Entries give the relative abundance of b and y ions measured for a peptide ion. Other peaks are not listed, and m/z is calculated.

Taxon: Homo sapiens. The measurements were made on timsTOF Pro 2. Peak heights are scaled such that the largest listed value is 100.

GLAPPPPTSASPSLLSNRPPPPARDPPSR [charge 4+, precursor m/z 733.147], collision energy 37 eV
242.150; 27 (b3)
436.255; 51 (b5)
456.257; 100 (y4)
545.294; 42 (y10(2+))
571.283; 52 (y5)
593.820; 33 (y11(2+))
969.526; 63 (b20(2+))
976.510; 34 (b11)
977.534; 49 (y18(2+))
1021.051; 48 (y19(2+))
1199.135; 30 (y23(2+))

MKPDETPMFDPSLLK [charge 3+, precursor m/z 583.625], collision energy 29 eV
279.186; 33 (y5(2+))
351.660; 59 (b6(2+))
400.186; 29 (b7(2+))
460.313; 25 (y4)
524.281; 80 (y9(2+))
557.366; 42 (y5)
574.805; 20 (y10(2+))
601.265; 25 (b5)
672.393; 64 (y6)
702.313; 47 (b6)
745.366; 26 (y13(2+))
799.365; 16 (b7)
809.413; 28 (y14(2+))
819.461; 100 (y7)
930.406; 8 (b8)
950.502; 38 (y8)
1047.554; 19 (y9)

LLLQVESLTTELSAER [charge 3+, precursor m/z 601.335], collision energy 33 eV
288.161; 71 (y5(2+))
462.231; 67 (y4)
468.318; 27 (b4)
575.315; 100 (y5)
704.357; 67 (y6)
731.873; 52 (y13(2+))
783.461; 20 (b7)
805.405; 47 (y7)
896.545; 29 (b8)
906.453; 33 (y8)
1235.611; 14 (y11)

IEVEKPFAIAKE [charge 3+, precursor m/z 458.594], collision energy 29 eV
243.134; 8 (b2)
276.155; 33 (y2)
342.202; 7 (b3)
347.193; 30 (y3)
388.221; 12 (y7(2+))
452.269; 18 (y8(2+))
460.277; 12 (y4)
471.245; 8 (b4)
514.295; 6 (b9(2+))
516.790; 9 (y9(2+))
531.314; 33 (y5)
566.324; 11 (y10(2+))
599.340; 5 (b5)
630.845; 14 (y11(2+))
678.382; 16 (y6)
696.393; 6 (b6)
775.435; 100 (y7)
843.461; 4 (b7)
903.530; 17 (y8)
914.498; 12 (b8)
1027.582; 5 (b9)
1032.572; 24 (y9)
1098.619; 3 (b10)
1131.641; 4 (y10)

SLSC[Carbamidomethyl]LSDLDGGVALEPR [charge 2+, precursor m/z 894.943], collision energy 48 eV
272.172; 98 (y2)
401.214; 100 (y3)
585.336; 97 (y5)
684.404; 99 (y6)
741.425; 45 (y7)
798.447; 80 (y8)
913.474; 10 (y9)
1026.558; 68 (y10)
1141.585; 44 (y11)
1228.617; 88 (y12)

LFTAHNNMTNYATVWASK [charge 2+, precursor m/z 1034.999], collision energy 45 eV
234.145; 36 (y2)
305.182; 45 (y3)
433.245; 25 (b4)
491.261; 100 (y4)
570.303; 28 (b5)
590.330; 17 (y5)
684.346; 23 (b6)
691.377; 32 (y6)
762.414; 23 (y7)
925.478; 41 (y8)
929.430; 22 (b8)
1030.477; 10 (b9)
1039.521; 11 (y9)
1144.520; 16 (b10)
1271.609; 9 (y11)
1378.621; 18 (b12)
1499.695; 48 (y13)
1578.737; 18 (b14)

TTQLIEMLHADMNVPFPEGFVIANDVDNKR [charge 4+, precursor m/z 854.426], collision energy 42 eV
331.161; 64 (b3)
444.245; 45 (b4)
466.233; 63 (y8(2+))
532.284; 36 (y4)
557.329; 30 (b5)
627.313; 41 (b11(2+))
631.352; 35 (y5)
674.354; 61 (y12(2+))
746.379; 17 (y6)
749.855; 61 (b13(2+))
787.402; 100 (y14(2+))
799.389; 55 (b14(2+))
817.412; 23 (b7)
860.422; 52 (y7)
860.936; 54 (y15(2+))
909.463; 34 (y16(2+))
930.496; 26 (b8)
931.459; 18 (y8)
958.997; 41 (y17(2+))
1044.543; 35 (y9)
1143.612; 36 (y10)
1243.100; 23 (y22(2+))
1253.620; 20 (b11)
1290.680; 38 (y11)
1347.702; 29 (y12)
1384.660; 25 (b12)
1476.744; 17 (y13)
1498.703; 25 (b13)
1499.720; 34 (b27(2+))
1597.771; 34 (b14)

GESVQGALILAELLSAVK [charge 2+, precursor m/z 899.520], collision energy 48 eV
274.103; 92 (b3)
404.250; 40 (y4)
501.230; 48 (b5)
517.334; 55 (y5)
558.252; 72 (b6)
629.289; 73 (b7)
630.419; 82 (y6)
742.373; 43 (b8)
759.461; 87 (y7)
830.498; 100 (y8)
855.457; 36 (b9)
943.582; 82 (y9)
1039.578; 57 (b11)
1056.666; 91 (y10)
1169.750; 64 (y11)
1297.809; 58 (y13)

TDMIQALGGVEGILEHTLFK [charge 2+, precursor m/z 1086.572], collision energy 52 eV
217.082; 40 (b2)
294.181; 67 (y2)
348.122; 51 (b3)
461.206; 51 (b4)
508.313; 100 (y4)
589.265; 45 (b5)
645.372; 50 (y5)
660.302; 52 (b6)
773.386; 48 (b7)
774.414; 45 (y6)
830.408; 32 (b8)
887.499; 50 (y7)
986.498; 17 (b10)
1000.583; 38 (y8)
1057.604; 45 (y9)
1186.647; 64 (y10)
1285.646; 27 (b13)
1342.737; 28 (y12)
1399.758; 27 (y13)
1512.842; 5 (y14)
1583.879; 26 (y15)
1664.831; 30 (b16)

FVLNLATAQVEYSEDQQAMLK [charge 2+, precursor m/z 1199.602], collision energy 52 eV
462.274; 63 (y4)
474.271; 100 (b4)
587.355; 54 (b5)
590.333; 63 (y5)
658.392; 53 (b6)
718.392; 57 (y6)
759.440; 16 (b7)
830.477; 75 (b8)
958.536; 63 (b9)
962.461; 75 (y8)
1049.493; 19 (y9)
1057.604; 23 (b10)
1186.647; 68 (b11)
1212.557; 32 (y10)
1341.599; 40 (y11)
1349.710; 46 (b12)
1440.667; 54 (y12)
1568.726; 73 (y13)

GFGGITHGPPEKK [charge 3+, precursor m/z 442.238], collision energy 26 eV
396.722; 56 (y7(2+))
404.250; 57 (y3)
447.246; 85 (y8(2+))
501.303; 70 (y4)
532.298; 100 (y10(2+))
560.809; 72 (y11(2+))
598.356; 48 (y5)
655.377; 26 (y6)
792.436; 19 (y7)
893.484; 48 (y8)

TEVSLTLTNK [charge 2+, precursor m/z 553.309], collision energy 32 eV
231.098; 28 (b2)
330.166; 31 (b3)
362.203; 46 (y3)
417.198; 35 (b4)
475.287; 37 (y4)
530.282; 37 (b5)
576.335; 80 (y5)
631.330; 19 (b6)
689.419; 56 (y6)
744.414; 27 (b7)
776.451; 100 (y7)
875.520; 89 (y8)
959.504; 18 (b9)
1004.562; 11 (y9)